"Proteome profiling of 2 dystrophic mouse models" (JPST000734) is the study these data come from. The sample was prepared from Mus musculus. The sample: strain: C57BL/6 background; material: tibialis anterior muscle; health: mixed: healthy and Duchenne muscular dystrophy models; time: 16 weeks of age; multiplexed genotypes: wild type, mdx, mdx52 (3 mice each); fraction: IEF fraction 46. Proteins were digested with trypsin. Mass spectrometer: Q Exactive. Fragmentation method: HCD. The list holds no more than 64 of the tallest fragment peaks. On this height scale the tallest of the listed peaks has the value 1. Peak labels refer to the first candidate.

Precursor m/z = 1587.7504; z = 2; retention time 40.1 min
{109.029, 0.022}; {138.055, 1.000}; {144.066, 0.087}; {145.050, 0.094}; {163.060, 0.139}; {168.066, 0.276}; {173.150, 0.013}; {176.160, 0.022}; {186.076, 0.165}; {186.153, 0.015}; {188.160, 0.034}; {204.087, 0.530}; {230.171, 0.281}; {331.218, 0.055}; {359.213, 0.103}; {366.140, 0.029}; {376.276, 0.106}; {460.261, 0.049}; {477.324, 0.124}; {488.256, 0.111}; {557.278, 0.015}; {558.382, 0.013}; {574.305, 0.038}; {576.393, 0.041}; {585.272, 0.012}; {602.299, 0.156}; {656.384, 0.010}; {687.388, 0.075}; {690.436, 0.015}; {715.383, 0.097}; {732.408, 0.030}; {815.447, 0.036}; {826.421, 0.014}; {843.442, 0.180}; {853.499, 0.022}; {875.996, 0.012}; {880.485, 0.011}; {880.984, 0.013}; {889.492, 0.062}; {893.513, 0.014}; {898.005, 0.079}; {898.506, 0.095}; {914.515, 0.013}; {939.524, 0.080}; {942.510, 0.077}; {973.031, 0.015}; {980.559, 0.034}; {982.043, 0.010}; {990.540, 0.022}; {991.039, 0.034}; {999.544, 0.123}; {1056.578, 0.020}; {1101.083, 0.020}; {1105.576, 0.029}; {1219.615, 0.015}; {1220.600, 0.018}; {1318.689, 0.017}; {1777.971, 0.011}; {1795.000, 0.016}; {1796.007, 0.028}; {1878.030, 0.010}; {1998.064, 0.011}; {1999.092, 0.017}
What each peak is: 376.276 y(1); 477.324 y(2); 576.393 y(3); 690.436 y(4); 853.499 y(5); 359.213 b(1); 488.256 b(2); 602.299 b(3); 715.383 b(4); 843.442 b(5); 942.510 b(6); 1105.576 b(7); 1219.615 b(8); 1318.689 b(9); 558.382 y(3)-H2O; 585.272 b(3)-NH3; 826.421 b(5)-NH3; 331.218 a(1); 460.261 a(2); 574.305 a(3); 687.388 a(4); 815.447 a(5); 914.515 a(6); 138.055 ox HexNAc fragment; 144.066 ox HexNAc fragment; 168.066 ox HexNAc-2H2O; 186.076 ox HexNAc-H2O; 204.087 ox HexNAc; 366.140 ox HexHexNAc; 898.005 Y0^2+; 999.544 Y1^2+; 1101.083 Y2^2+; 1795.000 Y0; 230.171 intact tag; 898.506 Y0^2+ 13C; 1796.007 Y0 13C
Top hit: [TMT6plex]-EENLQVYN[Glycan:HexNAc2Hex6]VTK[TMT6plex] via the M+1 peak, probability 90%
Molecular formula: C126[13C]8H219N19[15N]2O65; Theoretical neutral mass: 3172.4686 Da; Explained intensity: 84%; Source protein: Triadin (Trdn, E9Q9K5); Residues: 577-587; Organism: Mus musculus; Order not fixed by the main ion series: none